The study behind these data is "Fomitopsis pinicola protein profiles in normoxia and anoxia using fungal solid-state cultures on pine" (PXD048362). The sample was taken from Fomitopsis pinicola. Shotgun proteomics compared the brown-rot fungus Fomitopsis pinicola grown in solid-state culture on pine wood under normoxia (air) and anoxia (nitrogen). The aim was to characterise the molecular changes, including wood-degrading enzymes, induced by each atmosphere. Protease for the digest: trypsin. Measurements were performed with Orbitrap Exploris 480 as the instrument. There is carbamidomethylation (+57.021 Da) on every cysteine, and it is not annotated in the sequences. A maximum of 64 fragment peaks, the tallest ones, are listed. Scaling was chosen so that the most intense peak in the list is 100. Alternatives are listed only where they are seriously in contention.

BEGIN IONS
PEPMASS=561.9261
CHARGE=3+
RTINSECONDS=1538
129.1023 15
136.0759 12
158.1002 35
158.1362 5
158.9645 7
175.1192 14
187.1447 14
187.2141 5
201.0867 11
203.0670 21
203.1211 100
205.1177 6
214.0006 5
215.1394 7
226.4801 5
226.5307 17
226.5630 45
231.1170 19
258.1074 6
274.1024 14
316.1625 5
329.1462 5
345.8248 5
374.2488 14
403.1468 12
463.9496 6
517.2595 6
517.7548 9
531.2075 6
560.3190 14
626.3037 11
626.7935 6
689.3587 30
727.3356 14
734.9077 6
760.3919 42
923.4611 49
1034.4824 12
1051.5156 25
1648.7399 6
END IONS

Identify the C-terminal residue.
Residue: arginine (R).

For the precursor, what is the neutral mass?
The calculation (m/z − 1.00728) × 3 returns 1682.756 Da.

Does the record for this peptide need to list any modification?
Nope.

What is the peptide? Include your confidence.
MVSDAEQYAEADKAR
How sure: 99%

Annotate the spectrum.
m/z 203.1211: a2+
m/z 923.4611: y8+
m/z 760.3919: y7+
m/z 689.3587: y6+
m/z 1051.5156: y9+
m/z 203.0670: internal-SD
m/z 231.1170: b2+
m/z 175.1192: y1+
m/z 374.2488: y3+
m/z 560.3190: y5+
m/z 274.1024: internal-SDA
m/z 727.3356: y13++
m/z 1034.4824: y9-NH3+
m/z 403.1468: internal-SDAE
m/z 136.0759: Imm-Y
m/z 201.0867: internal-AE
m/z 626.3037: y11++
m/z 517.7548: y9-NH3++
m/z 517.2595: y9-H2O++
m/z 258.1074: internal-EQ
m/z 329.1462: internal-AEQ

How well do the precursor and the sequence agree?
The computed m/z is 561.9263; the error is therefore -0.3 ppm.

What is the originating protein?
Iron-sulfur cluster biogenesis chaperone, mitochondrial (DAEQUDRAFT_661111, A0A165TVJ5, Daedalea quercina), residues 547 to 561; the same sequence is also encoded elsewhere (other genes: 1).

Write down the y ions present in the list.
y1, y3, y5, y6, y7, y8, y9, y11 and y13.